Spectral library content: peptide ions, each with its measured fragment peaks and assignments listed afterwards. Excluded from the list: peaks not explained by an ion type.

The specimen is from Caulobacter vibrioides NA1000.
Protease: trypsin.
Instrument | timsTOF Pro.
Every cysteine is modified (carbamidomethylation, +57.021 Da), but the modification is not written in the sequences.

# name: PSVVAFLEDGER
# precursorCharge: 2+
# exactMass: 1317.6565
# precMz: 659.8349
质荷比;相对强度;归属
256.167;23;a3
266.149;342;b3-H2O
270.179;14;VVA internal
284.159;438;b3
355.233;216;a4
357.215;42;SVVA internal
361.182;360;y3
365.220;35;b4-H2O
383.229;284;b4
426.271;163;a5
436.255;121;b5-H2O
454.266;212;b5
459.184;29;y4-NH3
476.210;155;y4
573.341;66;a6
583.328;54;b6-H2O
588.231;20;y5-NH3
601.336;116;b6
605.251;367;y5
701.306;21;y6-NH3
714.417;60;b7
718.336;592;y6
843.467;28;b8
848.382;16;y7-NH3
865.406;928;y7
936.441;999;y8
1017.503;28;y9-H2O
1035.510;640;y9
1134.579;327;y10
1221.614;246;y11
END
Estimated confidence: firm